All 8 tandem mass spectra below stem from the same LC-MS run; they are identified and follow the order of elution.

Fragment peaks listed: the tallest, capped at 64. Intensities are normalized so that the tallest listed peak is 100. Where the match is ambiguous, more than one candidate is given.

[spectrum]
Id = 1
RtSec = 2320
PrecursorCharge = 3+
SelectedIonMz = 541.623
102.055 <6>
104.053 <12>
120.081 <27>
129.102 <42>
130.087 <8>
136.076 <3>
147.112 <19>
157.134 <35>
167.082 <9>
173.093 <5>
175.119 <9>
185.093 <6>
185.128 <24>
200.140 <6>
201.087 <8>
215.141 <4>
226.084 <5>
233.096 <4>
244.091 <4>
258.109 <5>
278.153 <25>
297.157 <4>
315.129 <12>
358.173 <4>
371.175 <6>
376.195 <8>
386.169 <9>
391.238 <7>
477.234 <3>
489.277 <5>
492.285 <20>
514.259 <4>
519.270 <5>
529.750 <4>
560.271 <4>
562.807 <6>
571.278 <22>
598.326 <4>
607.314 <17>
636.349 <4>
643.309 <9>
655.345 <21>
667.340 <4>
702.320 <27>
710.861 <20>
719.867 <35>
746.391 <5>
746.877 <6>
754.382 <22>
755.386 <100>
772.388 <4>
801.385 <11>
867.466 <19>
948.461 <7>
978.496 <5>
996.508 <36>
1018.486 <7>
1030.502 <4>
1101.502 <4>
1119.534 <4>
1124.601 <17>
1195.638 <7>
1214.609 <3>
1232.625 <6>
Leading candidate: IAENAKELFDTLMK
Certainty: 0.99
Modifications: none
Cleavages seen: 13 of 13
Protein's organism: Cellulophaga lytica
Measured neutral mass: 1621.847 Da
Residues whose order the peaks leave open: none
Interpreted peaks: E immonium (102.055) | M immonium (104.053) | F immonium (120.081) | y1-18 (129.102) | y1-17 (130.087) | y1 (147.112) | a2 (157.134) | AE-28 internal (173.093) | b2 (185.128) | AK internal (200.140) | AE internal (201.087) | TL internal (215.141) | EN-18 internal (226.084) | EN internal (244.091) | y2 (278.153) | AEN internal (315.129) | AENA internal (386.169) | y3 (391.238) | LFDT internal (477.234) | y4 (492.285) | y9^2+ (562.807) | y10^2+ (598.326) | y5 (607.314) | y11^2+ (655.345) | y12-18^2+ (710.861) | y12^2+ (719.867) | y13-17^2+ (746.877) | y6 (754.382) | y13^2+ (755.386) | y7 (867.466) | y8-18 (978.496) | y8 (996.508) | y9 (1124.601) | y10 (1195.638) | b11-18 (1214.609) | b11 (1232.625)

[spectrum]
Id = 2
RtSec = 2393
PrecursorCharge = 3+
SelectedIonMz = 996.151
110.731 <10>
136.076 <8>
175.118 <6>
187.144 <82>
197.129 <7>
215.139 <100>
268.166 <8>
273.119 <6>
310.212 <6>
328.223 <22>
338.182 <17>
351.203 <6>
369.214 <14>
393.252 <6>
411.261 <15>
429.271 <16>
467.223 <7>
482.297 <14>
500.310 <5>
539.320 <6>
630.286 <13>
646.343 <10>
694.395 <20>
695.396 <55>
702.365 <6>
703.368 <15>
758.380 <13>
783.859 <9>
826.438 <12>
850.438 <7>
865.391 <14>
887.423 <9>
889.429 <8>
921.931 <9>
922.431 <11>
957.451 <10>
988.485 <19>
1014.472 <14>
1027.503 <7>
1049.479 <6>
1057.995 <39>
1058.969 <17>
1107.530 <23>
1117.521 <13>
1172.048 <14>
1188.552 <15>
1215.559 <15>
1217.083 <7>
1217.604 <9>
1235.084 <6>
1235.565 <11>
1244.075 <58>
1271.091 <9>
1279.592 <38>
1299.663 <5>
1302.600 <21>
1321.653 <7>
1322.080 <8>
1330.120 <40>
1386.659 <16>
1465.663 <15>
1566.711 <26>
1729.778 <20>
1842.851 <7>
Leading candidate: TLLTAGSEVSNALYTYNAETEKYEYR
Certainty: 0.99
Modifications: none
Cleavages seen: 24 of 25
Protein's organism: Cellulophaga lytica
Measured neutral mass: 2985.431 Da
Residues whose order the peaks leave open: T1-L2
Interpreted peaks: Y immonium (136.076) | y1 (175.118) | a2 (187.144) | b2-18 (197.129) | b2 (215.139) | SNA internal (273.119) | b3-18 (310.212) | b3 (328.223) | y2 (338.182) | b4-18 (411.261) | b4 (429.271) | y3 (467.223) | b5-18 (482.297) | b5 (500.310) | b6-18 (539.320) | y4 (630.286) | y5 (758.380) | y12^2+ (783.859) | y13^2+ (865.391) | y6 (887.423) | y14^2+ (921.931) | y14^2+ 13C (922.431) | y15^2+ (957.451) | y7 (988.485) | y16^2+ (1014.472) | y17-17^2+ (1049.479) | y17^2+ (1057.995) | y18^2+ (1107.530) | y8 (1117.521) | y19^2+ (1172.048) | y9 (1188.552) | y20^2+ (1215.559) | y21-18^2+ (1235.084) | y21-17^2+ (1235.565) | y21^2+ (1244.075) | y22-17^2+ (1271.091) | y22^2+ (1279.592) | y10 (1302.600) | y23^2+ (1330.120) | y24^2+ (1386.659) | y11 (1465.663) | y12 (1566.711) | y13 (1729.778) | y14 (1842.851)

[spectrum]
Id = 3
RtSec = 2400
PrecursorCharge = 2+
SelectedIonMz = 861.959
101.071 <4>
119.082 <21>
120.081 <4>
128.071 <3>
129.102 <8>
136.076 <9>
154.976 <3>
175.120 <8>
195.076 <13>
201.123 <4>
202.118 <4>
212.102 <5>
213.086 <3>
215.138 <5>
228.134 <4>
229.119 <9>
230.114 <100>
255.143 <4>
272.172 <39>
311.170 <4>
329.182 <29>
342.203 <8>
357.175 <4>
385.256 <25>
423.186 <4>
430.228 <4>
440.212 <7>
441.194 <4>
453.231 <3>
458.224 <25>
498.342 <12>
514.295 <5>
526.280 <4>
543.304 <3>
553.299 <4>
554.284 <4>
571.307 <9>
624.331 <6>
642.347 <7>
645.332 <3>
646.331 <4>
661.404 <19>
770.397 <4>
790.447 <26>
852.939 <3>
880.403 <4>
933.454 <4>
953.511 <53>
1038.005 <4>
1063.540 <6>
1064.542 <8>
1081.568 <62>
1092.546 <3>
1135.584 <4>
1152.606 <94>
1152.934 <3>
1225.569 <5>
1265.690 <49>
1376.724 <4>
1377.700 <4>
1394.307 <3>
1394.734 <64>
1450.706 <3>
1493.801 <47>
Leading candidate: TQVELAQYEYLLPR
Certainty: 0.99
Modifications: none
Cleavages seen: 12 of 13
Protein's organism: Cellulophaga lytica
Measured neutral mass: 1721.903 Da
Residues whose order the peaks leave open: T1-Q2
Interpreted peaks: Q immonium (101.071) | Y immonium (136.076) | y1 (175.120) | VE-28 internal (201.123) | a2 (202.118) | b2-18 (212.102) | b2-17 (213.086) | QV internal (228.134) | VE internal (229.119) | b2 (230.114) | y2-17 (255.143) | y2 (272.172) | b3-18 (311.170) | b3 (329.182) | VEL internal (342.203) | QVE internal (357.175) | y3 (385.256) | a4 (430.228) | b4-18 (440.212) | b4-17 (441.194) | b4 (458.224) | y4 (498.342) | b5-18 (553.299) | b5-17 (554.284) | b5 (571.307) | b6-18 (624.331) | b6 (642.347) | y5 (661.404) | b7 (770.397) | y6 (790.447) | y7 (953.511) | y8-17 (1064.542) | y8 (1081.568) | y9-17 (1135.584) | y9 (1152.606) | b10 (1225.569) | y10 (1265.690) | y11-18 (1376.724) | y11-17 (1377.700) | y11 (1394.734) | y12 (1493.801)

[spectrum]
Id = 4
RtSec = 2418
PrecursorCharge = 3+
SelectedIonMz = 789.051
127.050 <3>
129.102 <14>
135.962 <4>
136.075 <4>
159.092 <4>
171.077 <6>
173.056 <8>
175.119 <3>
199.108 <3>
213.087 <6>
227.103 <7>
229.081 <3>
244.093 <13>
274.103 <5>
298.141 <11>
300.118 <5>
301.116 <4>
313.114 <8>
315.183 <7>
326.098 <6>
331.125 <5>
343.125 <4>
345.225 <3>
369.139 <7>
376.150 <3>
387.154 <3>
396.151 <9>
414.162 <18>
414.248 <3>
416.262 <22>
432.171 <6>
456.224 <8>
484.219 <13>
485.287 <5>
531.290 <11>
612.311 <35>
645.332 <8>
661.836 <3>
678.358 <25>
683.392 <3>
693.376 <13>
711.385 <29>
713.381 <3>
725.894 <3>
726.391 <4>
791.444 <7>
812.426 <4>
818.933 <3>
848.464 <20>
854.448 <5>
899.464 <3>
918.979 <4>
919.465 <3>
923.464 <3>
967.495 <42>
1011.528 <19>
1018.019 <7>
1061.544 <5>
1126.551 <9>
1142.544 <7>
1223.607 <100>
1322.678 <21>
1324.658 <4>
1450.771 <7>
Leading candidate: GDASTPEAWKVPDYGLFDAGLR
Certainty: 0.90
Modifications: none
Cleavages seen: 18 of 21
Protein's organism: Cellulophaga lytica
Measured neutral mass: 2364.131 Da
Residues whose order the peaks leave open: G1-D2, P6-E7, G20-L21
Interpreted peaks: Y immonium (136.075) | W immonium (159.092) | b2 (173.056) | y1 (175.119) | TP internal (199.108) | PD internal (213.087) | PE internal (227.103) | b3 (244.093) | DAS internal (274.103) | PEA internal (298.141) | b4-18 (313.114) | WK internal (315.183) | b4 (331.125) | y3 (345.225) | PDY internal (376.150) | b5-18 (414.162) | WKV internal (414.248) | y4 (416.262) | b5 (432.171) | PEAW internal (484.219) | AWKV internal (485.287) | y5 (531.290) | y11^2+ (612.311) | y12^2+ (661.836) | y6 (678.358) | PEAWKV internal (711.385) | y13^2+ (725.894) | y13^2+ 13C (726.391) | y7 (791.444) | y14^2+ (818.933) | y8 (848.464) | y15^2+ (854.448) | y17^2+ (967.495) | y9 (1011.528) | y18^2+ (1018.019) | y19^2+ (1061.544) | y10 (1126.551) | b11 (1142.544) | y11 (1223.607) | y12 (1322.678) | y13 (1450.771)

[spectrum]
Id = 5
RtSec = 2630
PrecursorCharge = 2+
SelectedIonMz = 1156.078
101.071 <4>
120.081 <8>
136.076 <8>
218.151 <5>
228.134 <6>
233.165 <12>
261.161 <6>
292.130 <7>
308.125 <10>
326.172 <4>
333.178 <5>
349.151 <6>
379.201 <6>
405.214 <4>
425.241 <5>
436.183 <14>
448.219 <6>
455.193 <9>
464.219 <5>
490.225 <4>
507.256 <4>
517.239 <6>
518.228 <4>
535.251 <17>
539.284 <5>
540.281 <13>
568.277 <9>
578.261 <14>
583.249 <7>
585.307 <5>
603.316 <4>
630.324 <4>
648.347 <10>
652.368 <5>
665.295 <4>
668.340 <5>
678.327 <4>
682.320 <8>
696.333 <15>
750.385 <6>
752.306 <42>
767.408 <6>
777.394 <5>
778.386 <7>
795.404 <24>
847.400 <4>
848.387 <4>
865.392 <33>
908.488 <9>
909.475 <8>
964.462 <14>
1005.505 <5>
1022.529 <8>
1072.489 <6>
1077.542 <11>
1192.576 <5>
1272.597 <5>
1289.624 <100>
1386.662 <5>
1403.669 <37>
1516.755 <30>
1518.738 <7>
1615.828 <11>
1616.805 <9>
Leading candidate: FISGYQVLNPDLVIC[+71.0371]NMDAK
Certainty: 0.90
Protein's organism: Cellulophaga lytica
Measured neutral mass: 2310.141 Da
Interpreted peaks: Q immonium (101.071) | F immonium (120.081) | Y immonium (136.076) | y2 (218.151) | QV internal (228.134) | a2 (233.165) | b2 (261.161) | YQ internal (292.130) | SGY internal (308.125) | PDL internal (326.172) | y3 (333.178) | GYQ internal (349.151) | b4 (405.214) | PDLV internal (425.241) | SGYQ internal (436.183) | GYQV internal (448.219) | y4 (464.219) | a5 (540.281) | b5 (568.277) | y5 (578.261) | a6 (668.340) | b6-18 (678.327) | b6 (696.333) | y6 (752.306) | a7 (767.408) | b7-18 (777.394) | b7-17 (778.386) | b7 (795.404) | y7 (865.392) | b8 (908.488) | y8 (964.462) | b9-17 (1005.505) | b9 (1022.529) | y9 (1077.542) | y10 (1192.576) | y11-17 (1272.597) | y11 (1289.624) | y12 (1403.669) | y13 (1516.755) | y14 (1615.828)

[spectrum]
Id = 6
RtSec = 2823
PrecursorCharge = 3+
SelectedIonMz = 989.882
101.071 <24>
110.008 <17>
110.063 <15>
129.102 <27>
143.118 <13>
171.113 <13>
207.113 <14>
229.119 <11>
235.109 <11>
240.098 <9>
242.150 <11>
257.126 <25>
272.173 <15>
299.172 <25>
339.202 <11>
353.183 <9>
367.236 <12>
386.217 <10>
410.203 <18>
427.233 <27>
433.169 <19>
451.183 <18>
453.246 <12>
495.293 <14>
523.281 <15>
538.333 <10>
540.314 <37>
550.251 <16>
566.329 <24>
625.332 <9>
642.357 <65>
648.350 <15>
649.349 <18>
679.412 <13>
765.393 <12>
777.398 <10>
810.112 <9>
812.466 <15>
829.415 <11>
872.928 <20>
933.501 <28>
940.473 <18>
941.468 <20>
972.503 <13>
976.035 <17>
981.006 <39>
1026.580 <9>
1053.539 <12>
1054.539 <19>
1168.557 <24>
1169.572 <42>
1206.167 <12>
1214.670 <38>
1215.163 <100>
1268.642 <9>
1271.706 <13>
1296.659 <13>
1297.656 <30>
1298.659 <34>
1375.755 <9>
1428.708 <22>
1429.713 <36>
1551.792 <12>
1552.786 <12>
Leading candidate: GLQQLPLQNIIVVADDSHTLGLPLNNGK
Certainty: 0.90
Modifications: none
Cleavages seen: 8 of 27
Protein's organism: Cellulophaga lytica
Measured neutral mass: 2966.624 Da
Residues whose order the peaks leave open: G1-L2, P6-V13, A14-H18, T19-L20, G21-L22, P23-K28
Interpreted peaks: Q immonium (101.071) | y1-18 (129.102) | a2 (143.118) | b2 (171.113) | b3 (299.172) | QLP internal (339.202) | b4-17 (410.203) | b4 (427.233) | PLQN internal (453.246) | b5-17 (523.281) | b5 (540.314) | PLQNI internal (566.329) | y6-17 (625.332) | y6 (642.357) | PLQNII internal (679.412) | y8 (812.466) | y10 (1026.580) | y23-17^2+ (1206.167) | y23^2+ (1214.670) | y23^2+ 13C (1215.163) | y15 (1551.792) | y15 13C (1552.786)
Looks chimeric with: SFSEVMKDLYEYVNPR (2+), giving b2 (235.109) | y2 (272.173) | y3 (386.217) | b4 (451.183) | b5 (550.251) | y5 (648.350) | y8 (1053.539) | y10 (1296.659)

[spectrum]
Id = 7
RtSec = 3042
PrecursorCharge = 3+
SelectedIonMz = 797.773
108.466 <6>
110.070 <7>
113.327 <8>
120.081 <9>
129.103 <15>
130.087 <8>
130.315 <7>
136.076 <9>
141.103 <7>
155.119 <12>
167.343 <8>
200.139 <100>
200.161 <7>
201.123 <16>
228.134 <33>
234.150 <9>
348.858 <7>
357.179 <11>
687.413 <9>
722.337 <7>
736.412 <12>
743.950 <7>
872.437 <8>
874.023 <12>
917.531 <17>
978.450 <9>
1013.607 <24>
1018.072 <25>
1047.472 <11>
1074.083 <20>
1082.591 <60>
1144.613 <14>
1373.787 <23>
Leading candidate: NIESNSFLINFVSSNLRLPVK
Certainty: 0.90
Modifications: none
Cleavages seen: 7 of 20
Protein's organism: Cellulophaga lytica
Measured neutral mass: 2390.297 Da
Residues whose order the peaks leave open: N1-I2, S4-N5, F7-L8, N10-V12, S13-K21
Interpreted peaks: F immonium (120.081) | y1-18 (129.103) | y1-17 (130.087) | a2 (200.139) | b2 (228.134) | b3 (357.179) | y13^2+ (743.950) | y15^2+ (874.023) | y16^2+ (917.531) | y9 (1013.607) | y18^2+ (1018.072) | y19-17^2+ (1074.083) | y19^2+ (1082.591) | y12 (1373.787)

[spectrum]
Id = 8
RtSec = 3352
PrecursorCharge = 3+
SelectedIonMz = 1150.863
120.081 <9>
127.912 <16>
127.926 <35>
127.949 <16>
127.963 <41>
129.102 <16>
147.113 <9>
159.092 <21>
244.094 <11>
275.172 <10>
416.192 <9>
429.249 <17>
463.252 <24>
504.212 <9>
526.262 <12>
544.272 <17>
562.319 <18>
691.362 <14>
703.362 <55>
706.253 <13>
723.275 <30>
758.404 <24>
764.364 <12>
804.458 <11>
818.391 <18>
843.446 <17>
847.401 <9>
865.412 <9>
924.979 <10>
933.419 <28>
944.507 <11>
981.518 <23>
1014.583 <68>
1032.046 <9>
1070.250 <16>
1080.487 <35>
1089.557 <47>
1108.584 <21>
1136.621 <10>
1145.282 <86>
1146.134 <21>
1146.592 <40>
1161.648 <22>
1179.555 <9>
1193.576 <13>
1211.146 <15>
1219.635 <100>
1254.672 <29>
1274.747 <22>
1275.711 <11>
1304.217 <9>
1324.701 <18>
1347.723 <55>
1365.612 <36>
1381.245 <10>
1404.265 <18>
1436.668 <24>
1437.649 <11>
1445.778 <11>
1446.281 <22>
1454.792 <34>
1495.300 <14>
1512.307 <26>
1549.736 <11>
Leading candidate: SFNENMPYNEFLTWQLAGDLFDDPTTEQK
Certainty: 0.90
Modifications: none
Cleavages seen: 11 of 28
Protein's organism: Cellulophaga lytica
Measured neutral mass: 3449.567 Da
Residues whose order the peaks leave open: S1-M6, P7-Q15, G18-D19, P24-E27
Interpreted peaks: F immonium (120.081) | y1-18 (129.102) | y1 (147.113) | W immonium (159.092) | AGD internal (244.094) | y2 (275.172) | TWQ internal (416.192) | PYNE internal (504.212) | y6 (703.362) | b6-17 (706.253) | b6 (723.275) | PYNEFL internal (764.364) | y7 (818.391) | y8 (933.419) | y9 (1080.487) | y10 (1193.576) | y12 (1365.612) | y13 (1436.668) | y14 (1549.736)

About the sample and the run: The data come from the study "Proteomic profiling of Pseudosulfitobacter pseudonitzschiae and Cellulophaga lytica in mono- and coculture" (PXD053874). Species in the dataset: Cellulophaga lytica and Pseudosulfitobacter pseudonitzschiae. Proteolysis: trypsin. Spectra were recorded on Orbitrap Exploris 480 using HCD fragmentation.